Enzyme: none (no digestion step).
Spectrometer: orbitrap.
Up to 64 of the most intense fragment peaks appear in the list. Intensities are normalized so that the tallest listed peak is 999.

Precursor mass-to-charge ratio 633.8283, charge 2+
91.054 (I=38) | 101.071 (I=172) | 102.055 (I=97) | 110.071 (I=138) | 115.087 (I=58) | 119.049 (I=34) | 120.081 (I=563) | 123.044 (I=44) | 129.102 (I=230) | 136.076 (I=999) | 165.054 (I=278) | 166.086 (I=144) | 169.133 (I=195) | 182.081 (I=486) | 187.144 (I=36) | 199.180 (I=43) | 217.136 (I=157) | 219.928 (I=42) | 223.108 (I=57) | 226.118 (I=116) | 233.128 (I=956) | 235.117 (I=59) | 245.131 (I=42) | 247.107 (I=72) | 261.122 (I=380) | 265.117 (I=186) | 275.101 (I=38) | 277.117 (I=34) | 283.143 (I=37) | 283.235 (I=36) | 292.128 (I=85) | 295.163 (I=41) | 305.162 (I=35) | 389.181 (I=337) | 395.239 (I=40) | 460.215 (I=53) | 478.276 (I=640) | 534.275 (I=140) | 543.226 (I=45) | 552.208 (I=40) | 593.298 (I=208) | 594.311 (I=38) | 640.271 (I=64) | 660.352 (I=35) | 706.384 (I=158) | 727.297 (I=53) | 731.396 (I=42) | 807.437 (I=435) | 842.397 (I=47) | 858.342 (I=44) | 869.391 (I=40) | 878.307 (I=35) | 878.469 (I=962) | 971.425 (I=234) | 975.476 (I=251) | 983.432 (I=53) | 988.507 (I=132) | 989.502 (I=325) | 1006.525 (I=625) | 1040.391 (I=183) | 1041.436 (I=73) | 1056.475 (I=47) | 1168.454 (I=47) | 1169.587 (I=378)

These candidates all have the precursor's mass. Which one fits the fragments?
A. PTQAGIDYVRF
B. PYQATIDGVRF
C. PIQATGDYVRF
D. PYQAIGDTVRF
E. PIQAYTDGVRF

Pick B, PYQATIDGVRF. Compare the matched b and y ions: 2 for A, 11 for B, 2 for C, 8 for D and 4 for E.

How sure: 99%
What each peak is: 101.071 immonium Q | 120.081 immonium F | 136.076 immonium Y | 166.086 y1 | 233.128 a2 | 261.122 b2 | 292.128 int(YQ) | 305.162 y2-NH3 | 389.181 b3 | 460.215 b4 | 478.276 y4 | 593.298 y5 | 706.384 y6 | 807.437 y7 | 878.469 y8 | 988.507 y9-H2O | 989.502 y9-NH3 | 1006.525 y9 | 1169.587 y10